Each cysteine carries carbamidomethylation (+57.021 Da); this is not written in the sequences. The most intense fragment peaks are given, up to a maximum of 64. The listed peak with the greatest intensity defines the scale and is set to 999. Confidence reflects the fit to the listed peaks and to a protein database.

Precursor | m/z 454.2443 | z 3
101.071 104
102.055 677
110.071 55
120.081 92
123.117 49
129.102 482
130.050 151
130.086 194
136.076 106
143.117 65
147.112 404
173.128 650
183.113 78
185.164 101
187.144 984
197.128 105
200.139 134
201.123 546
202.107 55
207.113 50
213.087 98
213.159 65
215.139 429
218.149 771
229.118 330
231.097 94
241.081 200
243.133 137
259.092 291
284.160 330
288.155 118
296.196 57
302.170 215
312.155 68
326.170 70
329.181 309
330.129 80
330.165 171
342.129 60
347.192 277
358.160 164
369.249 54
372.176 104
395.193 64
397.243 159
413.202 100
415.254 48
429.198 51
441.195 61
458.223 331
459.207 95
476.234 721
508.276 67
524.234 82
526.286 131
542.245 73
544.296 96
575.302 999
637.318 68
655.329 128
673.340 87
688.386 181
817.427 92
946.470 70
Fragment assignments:
imm E	102.055
y1-18	129.102
y1-17	130.086
y1	147.112
int. IV-28	185.164
a2	187.144
b2-18	197.128
y2-18	200.139
y2-17	201.123
int. IV	213.159
b2	215.139
y2	218.149
int. VE	229.118
int. EE-28	231.097
int. EE-18	241.081
int. LE	243.133
int. EE	259.092
b3-18	284.160
y5^2	288.155
b3	302.170
y3-18	329.181
int. EEA	330.129
y3-17	330.165
y3	347.192
int. VEE	358.160
int. LEE	372.176
b4-18	397.243
b4	415.254
int. VEEA	429.198
y4-18	458.223
y4-17	459.207
y4	476.234
b5-18	526.286
b5	544.296
y5	575.302
b6-18	655.329
b6	673.340
y6	688.386
y7	817.427
y8	946.470
Likeliest peptide: TLSLEEIVEEAK
Certainty: 0.99
Molecular formula: C59H101N13O23; Calculated monoisotopic mass: 1359.7133 Da; Intensity explained: 82%; Bond coverage: 10 of 11; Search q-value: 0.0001; Source protein: Biotin and thiamin synthesis associated (Cthe_0654, A3DD60); Protein's organism: Acetivibrio thermocellus; Residues whose order the peaks leave open: T1-L2

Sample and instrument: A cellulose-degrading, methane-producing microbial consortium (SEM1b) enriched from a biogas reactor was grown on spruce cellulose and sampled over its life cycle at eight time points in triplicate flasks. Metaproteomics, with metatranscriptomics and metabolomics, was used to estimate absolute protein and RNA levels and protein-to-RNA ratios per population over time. Conditions of this sample: organism: SEM1b microbial consortium (Ruminiclostridium thermocellum, Coprothermobacter proteolyticus, Methanothermobacter thermautotrophicus and others); material: cells from culture; medium: spruce cellulose medium; time: 18 h. Protein cleavage by trypsin. Spectra from Q Exactive, fragmentation method HCD.